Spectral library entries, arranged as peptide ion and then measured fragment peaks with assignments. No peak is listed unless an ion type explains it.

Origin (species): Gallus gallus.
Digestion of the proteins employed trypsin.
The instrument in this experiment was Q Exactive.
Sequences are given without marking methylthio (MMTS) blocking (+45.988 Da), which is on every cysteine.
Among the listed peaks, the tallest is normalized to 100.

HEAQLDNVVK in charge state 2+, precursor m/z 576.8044
110.0717 100 immonium H
129.1013 59 y(1)-H2O
130.0860 22 y(1)-NH3
147.1129 40 y(1)
230.0793 10 internal DN
239.1142 27 a(2)
246.1814 24 y(2)
249.0992 15 b(2)-H2O
267.1090 45 b(2)
311.1359 4 internal EAQ-H2O
313.1871 3 internal AQL
320.1358 10 b(3)-H2O
329.1457 8 internal EAQ
338.1476 6 b(3)
347.6618 4 b(6)^2
404.6827 4 b(7)^2
428.2145 3 internal AQLD
466.2045 17 b(4)
551.2952 3 a(5)
568.2950 4 p-NH3^2
579.2879 13 b(5)
676.3032 2 b(6)-H2O
694.3152 21 b(6)
780.3638 4 a(7)
808.3583 49 b(7)
815.4631 3 y(7)
879.4330 10 a(8)
886.4996 30 y(8)
890.4033 5 b(8)-NH3
907.4264 28 b(8)
1006.4959 5 b(9)
1015.5441 17 y(9)
Match confidence: 99%

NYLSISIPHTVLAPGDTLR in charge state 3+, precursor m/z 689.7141
110.0717 64 immonium H
136.0770 72 immonium Y
250.1193 100 a(2)
278.1136 33 b(2)
389.2536 14 y(3)
391.1985 26 b(3)
629.8502 31 y(12)-H2O^2
638.8535 48 y(12)^2
658.3527 34 y(6)
729.3870 23 y(7)
838.9632 11 y(16)^2
842.4759 30 y(8)
941.5369 23 y(9)
1042.5886 38 y(10)
1179.6364 14 y(11)
1276.6987 80 y(12)
Match confidence: 99%

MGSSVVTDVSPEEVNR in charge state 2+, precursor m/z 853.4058
104.0532 18 immonium M
175.1192 15 y(1)
187.1073 4 internal SV
189.0697 6 b(2)
241.0820 4 internal EE-H2O
259.0928 5 internal EE
276.1006 7 b(3)
345.1241 12 b(4)-H2O
363.1342 6 b(4)
434.2057 10 a(5)
444.1922 21 b(5)-H2O
462.2026 5 b(5)
517.2635 7 y(4)
543.2552 3 b(6)-H2O
743.3707 34 y(6)
830.4005 53 y(7)
929.4642 38 y(8)
1044.4929 37 y(9)
1145.5413 100 y(10)
1244.6105 79 y(11)
1343.6617 12 y(12)
Match confidence: 99%

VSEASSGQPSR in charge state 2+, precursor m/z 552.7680
102.0547 31 immonium E
112.0872 11 immonium R-NH3
169.0973 25 b(2)-H2O
173.0921 15 internal EA-CO
175.1166 40 y(1)
201.0866 11 internal EA
288.1187 22 internal SEA
298.1382 36 b(3)-H2O
316.1497 12 b(3)
342.1788 14 y(3)-NH3
359.2041 51 y(3)
494.2237 8 y(10)-H2O^2
544.2861 35 y(5)
631.3177 55 y(6)
718.3484 100 y(7)
789.3815 99 y(8)
918.4280 52 y(9)
1005.4590 57 y(10)
Match confidence: 99%